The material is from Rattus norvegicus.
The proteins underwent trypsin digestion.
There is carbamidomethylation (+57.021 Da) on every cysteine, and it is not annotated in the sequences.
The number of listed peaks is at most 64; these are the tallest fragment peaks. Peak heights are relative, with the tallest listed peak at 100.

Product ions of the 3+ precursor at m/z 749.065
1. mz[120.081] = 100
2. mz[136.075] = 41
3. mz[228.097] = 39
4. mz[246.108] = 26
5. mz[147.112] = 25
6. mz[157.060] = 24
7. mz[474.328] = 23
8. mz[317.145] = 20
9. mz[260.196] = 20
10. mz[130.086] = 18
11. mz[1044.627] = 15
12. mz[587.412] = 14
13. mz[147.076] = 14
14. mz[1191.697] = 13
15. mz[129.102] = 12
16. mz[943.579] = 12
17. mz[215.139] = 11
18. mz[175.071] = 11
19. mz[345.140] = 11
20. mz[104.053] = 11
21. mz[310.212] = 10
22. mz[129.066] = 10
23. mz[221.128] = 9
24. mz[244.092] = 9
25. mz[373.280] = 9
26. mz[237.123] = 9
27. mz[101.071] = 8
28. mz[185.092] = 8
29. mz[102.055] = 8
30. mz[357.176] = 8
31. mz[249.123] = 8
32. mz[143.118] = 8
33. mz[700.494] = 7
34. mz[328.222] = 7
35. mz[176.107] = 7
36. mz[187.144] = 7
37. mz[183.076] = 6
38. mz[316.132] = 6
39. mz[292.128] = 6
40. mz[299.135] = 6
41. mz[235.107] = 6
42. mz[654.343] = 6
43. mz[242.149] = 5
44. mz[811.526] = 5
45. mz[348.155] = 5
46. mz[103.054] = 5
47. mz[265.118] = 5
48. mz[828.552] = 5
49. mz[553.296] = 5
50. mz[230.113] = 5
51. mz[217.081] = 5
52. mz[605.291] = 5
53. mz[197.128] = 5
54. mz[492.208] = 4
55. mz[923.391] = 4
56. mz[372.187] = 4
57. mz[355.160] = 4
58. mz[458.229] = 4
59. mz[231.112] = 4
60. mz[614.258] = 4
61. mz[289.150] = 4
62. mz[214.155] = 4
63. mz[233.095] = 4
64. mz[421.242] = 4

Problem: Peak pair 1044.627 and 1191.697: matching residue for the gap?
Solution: The gap amounts to 147.070; the matching residue is phenylalanine (F) at residue mass 147.068.

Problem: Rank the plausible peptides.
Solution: SSAAMTTYAGIFTDQLLTLLK (almost certain)

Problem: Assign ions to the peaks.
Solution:
y1: 147.112
y2: 260.196
y3: 373.280
y3^2+: 187.144
y4: 474.328
y5: 587.412
y6: 700.494
y7: 828.552
y8: 943.579
y9: 1044.627
y10: 1191.697
b2: 175.071
b3: 246.108
b4: 317.145
y1-H2O: 129.102
y1-NH3: 130.086
y7-NH3: 811.526
b2-H2O: 157.060
b3-H2O: 228.097
b4-H2O: 299.135
b10-H2O: 923.391
a2: 147.076
a4: 289.150
internal-AG: 129.066
internal-LT-H2O: 197.128
internal-QL-CO: 214.155
internal-LT: 215.139
internal-TD: 217.081
internal-FT-CO: 221.128
internal-SAA: 230.113
internal-FT-H2O: 231.112
internal-MT: 233.095
internal-YA: 235.107
internal-TY-CO: 237.123
internal-QL: 242.149
internal-DQ: 244.092
internal-FT: 249.123
internal-TY: 265.118
internal-YAG: 292.128
internal-LLT-H2O: 310.212
internal-LLT: 328.222
internal-TDQ: 345.140
internal-DQL: 357.176
internal-FTDQ: 492.208
imm Q: 101.071
imm M: 104.053
imm F: 120.081
imm Y: 136.075